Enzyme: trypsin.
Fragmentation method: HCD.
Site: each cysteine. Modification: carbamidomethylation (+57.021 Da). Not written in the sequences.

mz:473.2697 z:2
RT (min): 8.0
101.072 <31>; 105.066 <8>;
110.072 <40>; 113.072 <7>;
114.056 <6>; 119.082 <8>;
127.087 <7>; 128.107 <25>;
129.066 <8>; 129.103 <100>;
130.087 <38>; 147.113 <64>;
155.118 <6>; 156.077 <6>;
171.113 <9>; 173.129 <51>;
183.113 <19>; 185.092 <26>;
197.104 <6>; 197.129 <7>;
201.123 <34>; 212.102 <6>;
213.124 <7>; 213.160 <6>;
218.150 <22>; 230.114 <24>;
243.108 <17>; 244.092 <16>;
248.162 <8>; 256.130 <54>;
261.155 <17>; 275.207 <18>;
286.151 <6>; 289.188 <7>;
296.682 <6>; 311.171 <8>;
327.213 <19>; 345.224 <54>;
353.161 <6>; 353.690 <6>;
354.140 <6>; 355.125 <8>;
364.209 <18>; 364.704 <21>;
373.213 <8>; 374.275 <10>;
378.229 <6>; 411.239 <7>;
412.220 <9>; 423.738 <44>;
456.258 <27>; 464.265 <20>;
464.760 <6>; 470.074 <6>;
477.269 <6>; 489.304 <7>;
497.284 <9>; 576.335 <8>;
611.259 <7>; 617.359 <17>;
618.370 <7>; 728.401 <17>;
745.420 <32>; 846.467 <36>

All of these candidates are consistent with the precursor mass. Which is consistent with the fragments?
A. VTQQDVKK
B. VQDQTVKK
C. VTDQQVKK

A
b and y ions with a match: 10 for A, 5 for B and 8 for C.

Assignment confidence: 90%
Fragment assignments: 101.07 -> imm. Q, 129.10 -> y_1-H2O+, 130.09 -> y_1-NH3+, 147.11 -> y_1+, 173.13 -> a_2+, 183.11 -> b_2-H2O+, 201.12 -> b_2+, 212.10 -> internal-TQ-H2O, 230.11 -> internal-TQ, 244.09 -> internal-QD, 275.21 -> y_2+, 311.17 -> b_3-H2O+, 364.21 -> y_6-H2O++, 364.70 -> y_6-NH3++, 373.21 -> y_6++, 374.28 -> y_3+, 423.74 -> y_7++, 464.27 -> precursor-H2O++, 464.76 -> precursor-NH3++, 489.30 -> y_4+, 617.36 -> y_5+, 728.40 -> y_6-NH3+, 745.42 -> y_6+, 846.47 -> y_7+